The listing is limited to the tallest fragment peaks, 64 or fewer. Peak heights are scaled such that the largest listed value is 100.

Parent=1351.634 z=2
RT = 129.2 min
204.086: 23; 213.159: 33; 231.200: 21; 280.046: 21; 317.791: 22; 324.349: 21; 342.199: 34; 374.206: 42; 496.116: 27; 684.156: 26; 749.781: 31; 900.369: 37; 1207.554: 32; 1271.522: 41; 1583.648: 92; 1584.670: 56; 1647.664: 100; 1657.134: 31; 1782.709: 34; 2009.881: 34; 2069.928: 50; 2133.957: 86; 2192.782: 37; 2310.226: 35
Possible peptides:
  VIEINPYLLGTM[Oxidation]AGGAADC[Carbamidomethyl]SYWER, 0.90
Theoretical neutral mass: 2701.2516 Da
Share of listed intensity explained: 34%
Backbone bonds with an ion: 6 of 23
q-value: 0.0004
Source protein: Proteasome subunit beta (MEDL_25257, A0A8S3RX24)
Location: 102-125
Neutral mass: 2701.253 Da
Matched peaks:
204.086: 23 = unassigned; 213.159: 33 = b2; 231.200: 21 = unassigned; 280.046: 21 = unassigned; 317.791: 22 = unassigned; 324.349: 21 = unassigned; 342.199: 34 = b3; 374.206: 42 = unassigned; 496.116: 27 = unassigned; 684.156: 26 = unassigned; 749.781: 31 = unassigned; 900.369: 37 = y6; 1207.554: 32 = unassigned; 1271.522: 41 = y11; 1583.648: 92 = unassigned; 1584.670: 56 = unassigned; 1647.664: 100 = y15; 1657.134: 31 = unassigned; 1782.709: 34 = unassigned; 2009.881: 34 = unassigned; 2069.928: 50 = unassigned; 2133.957: 86 = y19; 2192.782: 37 = unassigned; 2310.226: 35 = unassigned

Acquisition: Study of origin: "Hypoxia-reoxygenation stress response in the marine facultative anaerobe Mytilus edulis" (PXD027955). Species sampled: Mytilus edulis. Recorded for this sample: material: digestive gland mitochondria; extract: phosphoprotein enrichment; treatment: normoxic control. The enzyme used for digestion was trypsin. Data acquired on Q Exactive.